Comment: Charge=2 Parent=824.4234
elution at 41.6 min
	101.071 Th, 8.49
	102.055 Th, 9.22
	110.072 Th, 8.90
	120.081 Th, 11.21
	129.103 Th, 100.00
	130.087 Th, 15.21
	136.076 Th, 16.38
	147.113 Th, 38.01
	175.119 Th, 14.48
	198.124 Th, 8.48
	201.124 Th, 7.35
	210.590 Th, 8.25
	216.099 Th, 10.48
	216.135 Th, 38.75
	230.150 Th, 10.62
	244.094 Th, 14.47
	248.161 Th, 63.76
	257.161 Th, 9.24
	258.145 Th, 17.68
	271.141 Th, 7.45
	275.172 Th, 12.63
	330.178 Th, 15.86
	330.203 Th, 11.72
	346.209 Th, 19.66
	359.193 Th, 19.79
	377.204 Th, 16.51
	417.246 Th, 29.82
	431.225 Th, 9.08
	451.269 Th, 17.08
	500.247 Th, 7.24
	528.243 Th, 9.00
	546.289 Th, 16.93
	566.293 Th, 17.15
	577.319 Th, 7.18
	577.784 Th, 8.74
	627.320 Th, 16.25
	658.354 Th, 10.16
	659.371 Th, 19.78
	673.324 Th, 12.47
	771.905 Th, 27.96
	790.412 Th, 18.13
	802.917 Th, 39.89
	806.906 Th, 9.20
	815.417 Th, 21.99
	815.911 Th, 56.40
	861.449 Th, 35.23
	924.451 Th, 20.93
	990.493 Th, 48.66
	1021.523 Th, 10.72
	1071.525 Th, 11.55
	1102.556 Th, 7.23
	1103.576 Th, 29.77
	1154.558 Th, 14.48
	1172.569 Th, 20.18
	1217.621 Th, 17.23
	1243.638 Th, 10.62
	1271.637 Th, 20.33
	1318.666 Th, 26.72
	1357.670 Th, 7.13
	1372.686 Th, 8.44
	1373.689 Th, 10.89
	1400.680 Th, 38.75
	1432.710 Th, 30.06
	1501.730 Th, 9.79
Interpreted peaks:
* 101.071 = Q immonium
* 102.055 = E immonium
* 129.103 = y1-H2O
* 130.087 = y1-NH3
* 147.113 = y1
* 198.124 = b2-H2O
* 216.099 = internal-NT
* 216.135 = b2
* 257.161 = y2-H2O
* 258.145 = y2-NH3
* 271.141 = internal-AAQ
* 275.172 = y2
* 330.178 = b3
* 346.209 = y3
* 417.246 = y4
* 431.225 = b4
* 528.243 = b5-NH3
* 546.289 = y5
* 658.354 = b6
* 659.371 = y6
* 771.905 = y14-H2O++
* 790.412 = y7
* 815.417 = prec-H2O++
* 815.911 = prec-NH3++
* 861.449 = y8
* 990.493 = y9
* 1102.556 = b10
* 1103.576 = y10
* 1217.621 = y11
* 1318.666 = y12
* 1432.710 = y13
* 1501.730 = b14
Proposed sequence: SKNTNLEAMLEAAQK 99%
Modifications: none | Theoretical neutral mass: 1646.8298 Da | Mass error: +1.5 ppm | Cleavages seen: 13 of 14 | Precursor neutral mass: 1646.832 Da | Residues the ladder does not order: S1-K2

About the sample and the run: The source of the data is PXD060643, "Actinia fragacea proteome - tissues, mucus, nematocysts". The analysed material came from Actinia fragacea. Cleavage enzyme: trypsin. Fragmentation by HCD; spectra measured on Q Exactive HF.